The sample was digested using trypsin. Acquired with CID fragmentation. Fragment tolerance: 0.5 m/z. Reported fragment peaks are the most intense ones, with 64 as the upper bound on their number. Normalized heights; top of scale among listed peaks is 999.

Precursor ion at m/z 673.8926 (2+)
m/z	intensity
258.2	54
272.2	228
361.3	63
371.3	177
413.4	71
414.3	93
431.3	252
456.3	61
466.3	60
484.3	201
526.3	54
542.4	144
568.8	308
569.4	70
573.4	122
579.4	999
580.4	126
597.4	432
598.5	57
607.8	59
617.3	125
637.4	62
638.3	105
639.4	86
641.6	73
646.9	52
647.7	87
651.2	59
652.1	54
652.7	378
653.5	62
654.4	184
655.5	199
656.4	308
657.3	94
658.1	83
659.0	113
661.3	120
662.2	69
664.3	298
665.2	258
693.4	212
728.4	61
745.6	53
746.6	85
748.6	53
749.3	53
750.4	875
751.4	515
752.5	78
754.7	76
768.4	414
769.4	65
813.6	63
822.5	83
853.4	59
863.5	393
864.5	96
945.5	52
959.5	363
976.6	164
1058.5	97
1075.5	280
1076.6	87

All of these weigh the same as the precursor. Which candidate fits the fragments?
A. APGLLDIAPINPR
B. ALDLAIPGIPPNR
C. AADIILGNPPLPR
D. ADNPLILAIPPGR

C, that is, AADIILGNPPLPR. b and y ion matches: 4 for A, 10 for B, 14 for C and 2 for D.

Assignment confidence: 0.99
Peaks accounted for:
258.2 b3
272.2 y2
371.3 b4
456.3 a5
466.3 b5-18
484.3 b5
569.4 a6
579.4 y5
580.4 y5 isotope
597.4 b6
598.5 b6 isotope
638.3 y12(2+)
654.4 b7
693.4 y6
750.4 y7
751.4 y7 isotope
768.4 b8
769.4 b8 isotope
863.5 y8
864.5 y8 isotope
945.5 b10-17
976.6 y9
1075.5 b11
1076.6 b11 isotope